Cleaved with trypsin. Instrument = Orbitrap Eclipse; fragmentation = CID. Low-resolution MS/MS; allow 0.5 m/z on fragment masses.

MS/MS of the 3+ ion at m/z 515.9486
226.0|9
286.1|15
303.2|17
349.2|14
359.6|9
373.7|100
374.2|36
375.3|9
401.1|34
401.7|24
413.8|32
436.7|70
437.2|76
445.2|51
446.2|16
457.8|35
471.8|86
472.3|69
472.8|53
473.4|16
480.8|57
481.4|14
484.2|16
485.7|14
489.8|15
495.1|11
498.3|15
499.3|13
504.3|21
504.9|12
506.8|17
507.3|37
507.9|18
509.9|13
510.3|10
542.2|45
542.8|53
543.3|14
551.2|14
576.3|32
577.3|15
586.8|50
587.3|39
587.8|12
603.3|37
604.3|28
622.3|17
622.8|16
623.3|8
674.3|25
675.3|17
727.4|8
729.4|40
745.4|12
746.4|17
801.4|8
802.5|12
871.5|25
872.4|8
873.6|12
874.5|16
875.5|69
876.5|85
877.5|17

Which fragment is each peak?
y2 +QR 303.2, y3 +A 374.2, y4 +A 445.2, y6 +SA 603.3, y7 +A 674.3, y8 +A 745.4, y10++ +PQ 485.7, b3 +[TMTpro]-GVD 576.3, b5 +PQ 801.4, b6++ +A 436.7, b7++ +A 472.3, b10++ +SAA 586.8, b11++ +A 622.3, y2-NH3 286.1, b8-H2O++ 506.8, b9-H2O++ 542.2, p-H2O+++ 509.9, y3 isotope 375.3, y4 isotope 446.2, b3 isotope 577.3

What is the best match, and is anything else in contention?
[TMTpro]-GVDPQAASAAAQR, almost certain, 99%

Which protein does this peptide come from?
Phenylalanine--tRNA ligase beta subunit (pheT, A0A291Q3X9), residues 378 to 390.

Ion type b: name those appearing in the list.
b3, b5, b6, b7, b10 and b11.

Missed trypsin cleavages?
Zero.